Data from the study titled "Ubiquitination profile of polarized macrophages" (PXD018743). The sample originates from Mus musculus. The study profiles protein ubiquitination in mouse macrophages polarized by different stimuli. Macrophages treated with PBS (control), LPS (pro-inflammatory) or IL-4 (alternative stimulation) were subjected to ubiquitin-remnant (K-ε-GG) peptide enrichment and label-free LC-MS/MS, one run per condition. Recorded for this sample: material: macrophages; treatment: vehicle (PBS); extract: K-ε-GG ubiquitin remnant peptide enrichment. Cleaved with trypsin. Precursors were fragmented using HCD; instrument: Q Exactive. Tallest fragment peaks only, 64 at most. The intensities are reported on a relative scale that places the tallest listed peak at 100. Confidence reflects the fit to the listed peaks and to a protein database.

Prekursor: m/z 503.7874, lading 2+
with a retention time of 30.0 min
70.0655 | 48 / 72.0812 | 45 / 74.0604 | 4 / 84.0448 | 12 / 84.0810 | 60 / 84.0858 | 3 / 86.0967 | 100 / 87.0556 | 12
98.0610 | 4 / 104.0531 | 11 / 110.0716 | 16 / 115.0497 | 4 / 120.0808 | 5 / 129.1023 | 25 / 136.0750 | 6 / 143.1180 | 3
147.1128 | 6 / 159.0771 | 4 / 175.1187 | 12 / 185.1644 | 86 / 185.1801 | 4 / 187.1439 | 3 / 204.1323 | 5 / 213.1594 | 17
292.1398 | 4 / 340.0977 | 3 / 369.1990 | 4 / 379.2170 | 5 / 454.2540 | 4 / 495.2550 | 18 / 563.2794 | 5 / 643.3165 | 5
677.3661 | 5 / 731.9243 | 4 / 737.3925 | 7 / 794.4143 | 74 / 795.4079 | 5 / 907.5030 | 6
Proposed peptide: VIGK[+114.0429]GSFGK (favoured) or VLGK[+114.0429]GSFGK (outside chance)
These differ only by I and L, which have the same mass.
Marked peaks, taking the likeliest candidate:
- V immonium, 72.0812
- K-NH3 immonium, 84.0810
- L/I immonium, 86.0967
- F immonium, 120.0808
- y1-H2O, 129.1023
- y1, 147.1128
- a2, 185.1644
- y2, 204.1323
- b2, 213.1594
- y6²⁺, 369.1990
- y8²⁺, 454.2540
- y5, 495.2550
- y6, 737.3925
- y7, 794.4143
- y8, 907.5030